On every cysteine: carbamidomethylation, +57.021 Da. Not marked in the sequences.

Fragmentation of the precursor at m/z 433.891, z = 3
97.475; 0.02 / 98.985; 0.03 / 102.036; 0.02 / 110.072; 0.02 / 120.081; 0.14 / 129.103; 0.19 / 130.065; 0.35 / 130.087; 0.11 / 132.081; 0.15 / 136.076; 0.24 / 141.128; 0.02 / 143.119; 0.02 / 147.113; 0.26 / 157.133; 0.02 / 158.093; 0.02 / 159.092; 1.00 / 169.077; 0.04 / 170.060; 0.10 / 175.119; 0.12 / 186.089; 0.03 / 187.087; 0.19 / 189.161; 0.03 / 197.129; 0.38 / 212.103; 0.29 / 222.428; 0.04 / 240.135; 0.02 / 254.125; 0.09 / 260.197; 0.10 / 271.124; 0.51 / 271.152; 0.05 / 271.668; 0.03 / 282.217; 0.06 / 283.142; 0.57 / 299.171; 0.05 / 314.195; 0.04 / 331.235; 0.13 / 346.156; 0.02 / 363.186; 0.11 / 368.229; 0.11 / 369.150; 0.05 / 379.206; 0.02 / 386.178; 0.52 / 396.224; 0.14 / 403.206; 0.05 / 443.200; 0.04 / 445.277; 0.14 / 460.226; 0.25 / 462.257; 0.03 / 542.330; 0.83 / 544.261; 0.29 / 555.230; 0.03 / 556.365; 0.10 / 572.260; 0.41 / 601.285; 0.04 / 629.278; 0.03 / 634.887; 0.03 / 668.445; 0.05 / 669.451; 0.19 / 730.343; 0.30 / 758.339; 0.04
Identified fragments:
- y1, 147.113
- y2, 260.197
- y3, 331.235
- y4, 445.277
- y5, 542.330
- y5^2, 271.668
- b2, 271.152
- b3, 386.178
- b4, 572.260
- b5, 758.339
- y1-H2O, 129.103
- y1-NH3, 130.087
- b2-NH3, 254.125
- b3-NH3, 369.150
- b4-NH3, 555.230
- a4, 544.261
- a5, 730.343
- internal-NA-CO, 158.093
- internal-NA, 186.089
- internal-PN, 212.103
- internal-PNA, 283.142
- internal-NAL, 299.171
- internal-PNAL, 396.224
- imm. W, 159.092
Shortlist: {"NRDWWPNALK": "99%"}
Modified residues: none; Chemical formula: C60H86N18O15; Theoretical neutral mass: 1298.6520 Da; Share of listed intensity explained: 61%; Organism: Verticillium dahliae; Precursor neutral mass: 1298.651 Da; Residues the ladder does not order: N1-R2

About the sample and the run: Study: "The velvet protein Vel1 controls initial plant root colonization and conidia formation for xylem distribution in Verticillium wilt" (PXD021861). organism=Verticillium dahliae JR2. Recorded for this sample: strain: JR2; material: mycelium; medium: potato dextrose medium; time: 72 h growth; extract: GFP-Trap affinity pull-down. The protease here was trypsin. Data were collected on Q Exactive HF. Multiply charged fragments may be listed at their singly charged m/z, since the data were charge-deconvoluted.